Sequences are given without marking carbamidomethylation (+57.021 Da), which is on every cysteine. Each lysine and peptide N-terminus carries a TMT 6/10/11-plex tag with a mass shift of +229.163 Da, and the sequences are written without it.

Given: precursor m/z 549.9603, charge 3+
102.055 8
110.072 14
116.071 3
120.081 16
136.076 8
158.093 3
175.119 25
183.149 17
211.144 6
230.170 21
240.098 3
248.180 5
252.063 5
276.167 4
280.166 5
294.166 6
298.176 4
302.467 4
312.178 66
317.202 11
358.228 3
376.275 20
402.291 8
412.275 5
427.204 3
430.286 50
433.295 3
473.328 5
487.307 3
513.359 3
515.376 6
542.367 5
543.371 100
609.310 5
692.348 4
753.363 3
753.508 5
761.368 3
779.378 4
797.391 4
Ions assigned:
ion	m/z
y1	175.119
y2	312.178
y3	427.204
b1	317.202
b2	430.286
b3	543.371
b5	753.508
y1-NH3	158.093
y2-H2O	294.166
y5-H3PO4	609.310
y7-H3PO4	797.391
b2-H2O	412.275
a2	402.291
a3	515.376
internal LP-CO	183.149
internal LP	211.144
internal PLS-H2O	280.166
internal PLS	298.176
Imm-H	110.072
cleaved tag	230.170
Leading candidate: SLLPLSTS[Phospho]LDHR, probability 80%; or SLLPLS[Phospho]TSLDHR, probability 10%; or SLLPLST[Phospho]SLDHR, probability 10%
Positional isomers that this scan does not fully resolve.

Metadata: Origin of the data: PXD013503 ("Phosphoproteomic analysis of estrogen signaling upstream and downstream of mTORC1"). Sample origin: Homo sapiens. Cells digested with trypsin, TMT-labelled, phosphopeptide-enriched and fractionated; LC-MS/MS on a Q Exactive. Conditions of this sample: strain: MCF-7; material: cells; mixed conditions: estrogen; estrogen plus rapamycin. Data acquired on Q Exactive.